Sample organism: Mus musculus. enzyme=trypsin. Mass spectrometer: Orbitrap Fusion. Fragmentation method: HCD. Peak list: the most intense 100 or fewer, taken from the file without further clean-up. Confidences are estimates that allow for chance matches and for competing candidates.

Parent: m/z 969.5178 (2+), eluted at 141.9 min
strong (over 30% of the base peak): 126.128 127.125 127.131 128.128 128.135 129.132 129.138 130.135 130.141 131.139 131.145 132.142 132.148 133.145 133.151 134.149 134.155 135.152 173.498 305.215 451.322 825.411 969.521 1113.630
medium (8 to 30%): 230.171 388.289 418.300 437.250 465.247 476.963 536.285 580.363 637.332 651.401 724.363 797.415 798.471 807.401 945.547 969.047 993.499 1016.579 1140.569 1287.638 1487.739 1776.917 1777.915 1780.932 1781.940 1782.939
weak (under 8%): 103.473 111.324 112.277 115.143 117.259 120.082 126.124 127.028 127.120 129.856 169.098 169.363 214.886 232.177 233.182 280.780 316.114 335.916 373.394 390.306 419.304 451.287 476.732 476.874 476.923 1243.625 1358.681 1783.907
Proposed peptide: (tmtpro)-C(cam)ATSTPAFFAEK(tmtpro) [high]
Modified residues: a TMTpro tag on the N-terminus, carbamidomethylation on C1 and a TMTpro tag on K12
Formula: C75[13C]14H138N16[15N]4O25S
Error: -0.2 ppm
Matched intensity: 81%
Backbone bonds with an ion: 11 of 11
Species: Mus musculus
Observed mass: 1937.021 Da
Order not fixed by the main ion series: none
Peak labels:
| m/z | ion |
|---|---|
| 969.521 | precursor^2 |
| 130.135 | tag reporter |
| 133.151 | tag reporter |
| 131.145 | tag reporter |
| 128.128 | tag reporter |
| 129.138 | tag reporter |
| 127.131 | tag reporter |
| 132.148 | tag reporter |
| 127.125 | tag reporter |
| 133.145 | tag reporter |
| 126.128 | tag reporter |
| 129.132 | tag reporter |
| 134.149 | tag reporter |
| 130.141 | tag reporter |
| 132.142 | tag reporter |
| 134.155 | tag reporter |
| 1113.630 | y7 |
| 131.139 | tag reporter |
| 135.152 | tag reporter |
| 128.135 | tag reporter |
| 451.322 | y1 |
| 305.215 | tag ion |
| 825.411 | b5 |
| 637.332 | b3 |
| 651.401 | y3 |
| 465.247 | b1 |
| 724.363 | b4 |
| 1140.569 | b8 |
| 798.471 | y4 |
| 536.285 | b2 |
| 580.363 | y2 |
| 807.401 | b5-18 |
| 945.547 | y5 |
| 1287.638 | b9 |
| 797.415 | a5 |
| 437.250 | a1 |
| 993.499 | b7 |
| 1016.579 | y6 |
| 1358.681 | b10 |
| 169.098 | internal-PA |
| 127.120 | tag reporter |
| 126.124 | tag reporter |
| 120.082 | imm. F |